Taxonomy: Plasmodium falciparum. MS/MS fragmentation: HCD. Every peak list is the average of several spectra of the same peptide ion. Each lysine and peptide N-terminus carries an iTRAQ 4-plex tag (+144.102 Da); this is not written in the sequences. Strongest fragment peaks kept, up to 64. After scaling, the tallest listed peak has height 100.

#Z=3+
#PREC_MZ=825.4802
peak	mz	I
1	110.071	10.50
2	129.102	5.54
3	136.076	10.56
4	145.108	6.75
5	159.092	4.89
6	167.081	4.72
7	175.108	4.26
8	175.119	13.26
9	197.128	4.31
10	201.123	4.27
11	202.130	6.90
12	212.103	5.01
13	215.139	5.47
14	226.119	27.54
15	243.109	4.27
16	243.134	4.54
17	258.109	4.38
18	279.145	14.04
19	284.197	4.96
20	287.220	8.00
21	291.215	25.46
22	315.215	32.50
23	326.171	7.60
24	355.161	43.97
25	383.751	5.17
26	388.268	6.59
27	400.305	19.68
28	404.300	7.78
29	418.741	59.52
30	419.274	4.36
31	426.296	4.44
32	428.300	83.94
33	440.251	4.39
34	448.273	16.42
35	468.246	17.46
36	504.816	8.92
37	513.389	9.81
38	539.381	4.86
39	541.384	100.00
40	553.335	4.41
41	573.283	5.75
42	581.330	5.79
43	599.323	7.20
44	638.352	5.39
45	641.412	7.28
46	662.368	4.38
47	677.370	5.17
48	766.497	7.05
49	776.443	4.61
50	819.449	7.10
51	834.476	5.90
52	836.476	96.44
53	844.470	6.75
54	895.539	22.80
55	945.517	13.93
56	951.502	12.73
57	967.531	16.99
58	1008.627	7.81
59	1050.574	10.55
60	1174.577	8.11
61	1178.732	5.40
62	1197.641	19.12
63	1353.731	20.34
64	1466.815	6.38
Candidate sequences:
1. GLIIPQELLGVFVDPYKER | 0.99
Formula: C111[13C]6H188N26[15N]2O30
Intensity explained: 76%
Order not fixed by the main ion series: P5-Q6, P15-E18
Fragment assignments: 175.119 -> y1 +R; 836.476 -> y5; 418.741 -> y5++; 951.502 -> y6 +D; 1050.574 -> y7 +V; 1197.641 -> y8 +F; 599.323 -> y8++; 1353.731 -> y10 +GV; 677.370 -> y10++; 1466.815 -> y11 +L; 967.531 -> y15++; 202.130 -> b1 +G; 315.215 -> b2 +L; 428.300 -> b3 +I; 541.384 -> b4 +I; 766.497 -> b6 +PQ; 895.539 -> b7 +E; 1008.627 -> b8 +L; 1178.732 -> b10 +LG; 287.220 -> a2; 400.305 -> a3; 513.389 -> a4; 215.139 -> internal EL-CO; 226.119 -> internal PQ; 243.134 -> internal EL; 258.109 -> internal QE; 284.197 -> internal LLG; 355.161 -> internal PQE; 468.246 -> internal IPQE; 581.330 -> internal PQELL; 638.352 -> internal PQELLG; 662.368 -> internal PYKE; 136.076 -> immonium Y; 145.108 -> intact tag